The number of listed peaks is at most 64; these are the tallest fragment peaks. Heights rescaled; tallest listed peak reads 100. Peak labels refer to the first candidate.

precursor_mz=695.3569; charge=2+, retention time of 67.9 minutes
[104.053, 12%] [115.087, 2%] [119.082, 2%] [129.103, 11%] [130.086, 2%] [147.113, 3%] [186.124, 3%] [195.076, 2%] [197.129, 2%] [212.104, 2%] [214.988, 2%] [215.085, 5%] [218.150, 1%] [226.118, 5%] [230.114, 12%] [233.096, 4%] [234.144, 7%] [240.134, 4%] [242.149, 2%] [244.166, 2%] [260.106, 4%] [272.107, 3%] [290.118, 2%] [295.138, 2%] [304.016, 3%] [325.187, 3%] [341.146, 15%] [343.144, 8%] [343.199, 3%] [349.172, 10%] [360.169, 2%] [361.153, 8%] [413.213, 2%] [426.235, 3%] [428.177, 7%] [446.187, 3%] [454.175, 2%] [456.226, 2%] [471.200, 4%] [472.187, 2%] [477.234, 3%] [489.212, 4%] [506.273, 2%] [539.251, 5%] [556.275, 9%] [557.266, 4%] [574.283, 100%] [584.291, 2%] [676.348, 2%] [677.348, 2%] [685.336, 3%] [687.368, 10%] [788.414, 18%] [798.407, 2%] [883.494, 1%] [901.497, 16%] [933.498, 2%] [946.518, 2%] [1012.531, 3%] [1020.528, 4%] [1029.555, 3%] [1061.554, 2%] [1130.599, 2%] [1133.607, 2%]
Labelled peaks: y1 at 147.113 | y2 at 234.144 | y3 at 349.172 | y4 at 477.234 | y5 at 574.283 | y6 at 687.368 | y7 at 788.414 | y8 at 901.497 | y9 at 1029.555 | y10 at 1130.599 | b3 at 260.106 | b4 at 361.153 | b5 at 489.212 | y1-H2O at 129.103 | y1-NH3 at 130.086 | y5-H2O at 556.275 | y8-H2O at 883.494 | y9-NH3 at 1012.531 | y9-H2O++ at 506.273 | b4-H2O at 343.144 | b5-H2O at 471.200 | b5-NH3 at 472.187 | b6-H2O at 584.291 | b7-H2O at 685.336 | int(TQ-H2O) at 212.104 | int(MT-H2O) at 215.085 | int(PQ) at 226.118 | int(TQ) at 230.114 | int(MT) at 233.096 | int(QI) at 242.149 | int(GMT-H2O) at 272.107 | int(GMT) at 290.118 | int(TQI-H2O) at 325.187 | int(PQD) at 341.146 | int(TQI) at 343.199 | int(PQDS) at 428.177 | immonium M at 104.053
Candidate peptides:
#1 AGMTQITIPQDSK, very strong, 99%
Chemical formula: C58H100N16O21S | Calculated mass: 1388.6970 Da | Precursor error: +1.6 ppm | Intensity explained: 83% | Backbone bonds with an ion: 10 of 12 | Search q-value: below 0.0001 | Organism: Helicobacter cinaedi | Measured neutral mass: 1388.699 Da

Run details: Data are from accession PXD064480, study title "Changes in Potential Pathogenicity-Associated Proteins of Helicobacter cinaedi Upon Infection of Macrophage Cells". Sample: Helicobacter cinaedi CCUG 18818 = ATCC BAA-847. Experimental condition: strain: ATCC BAA-847. Proteins were cut into peptides with trypsin. Spectrometer: Q Exactive HF.